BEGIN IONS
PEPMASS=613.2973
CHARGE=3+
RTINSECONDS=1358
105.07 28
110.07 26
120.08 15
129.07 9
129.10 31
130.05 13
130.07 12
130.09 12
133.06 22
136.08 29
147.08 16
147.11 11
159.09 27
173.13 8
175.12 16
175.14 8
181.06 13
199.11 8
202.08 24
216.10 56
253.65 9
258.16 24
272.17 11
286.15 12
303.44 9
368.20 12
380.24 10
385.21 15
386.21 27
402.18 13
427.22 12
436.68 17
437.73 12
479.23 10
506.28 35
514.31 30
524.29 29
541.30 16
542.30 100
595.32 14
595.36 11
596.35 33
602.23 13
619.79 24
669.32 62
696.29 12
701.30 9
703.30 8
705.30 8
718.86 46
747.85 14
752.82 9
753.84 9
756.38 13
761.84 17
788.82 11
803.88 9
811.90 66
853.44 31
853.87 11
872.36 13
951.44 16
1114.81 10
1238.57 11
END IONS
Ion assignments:
175.12 y1
272.17 y2
506.28 y4
253.65 y4(2+)
756.38 y6
853.44 y7
427.22 y7(2+)
602.23 b5
701.30 b6
872.36 b9
436.68 b9(2+)
181.06 b3-NH3(2+)
110.07 Imm-H
136.08 Imm-Y
Peptide candidates:
1) (pyro)-QEHSHVGGGLPSYPHPR - 0.99
Modifications: cyclisation to pyroglutamate on the N-terminus
Theoretical neutral mass: 1836.8656 Da
Precursor mass error: +2.4 ppm
Bonds covered: 8 of 16
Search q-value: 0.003
From protein: Pyruvate dehydrogenase E1 component (aceE, P9WIS9)
Position in protein: 195-211
Precursor neutral mass: 1836.870 Da

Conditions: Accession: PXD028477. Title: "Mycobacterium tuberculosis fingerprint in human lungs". Organisms in this study: Homo sapiens and Mycobacterium tuberculosis H37Rv. Recorded for this sample: material: exhaled breath condensate; extract: total protein, trypsin digest. The peptides result from digestion with trypsin. The instrument used was Q Exactive HF-X.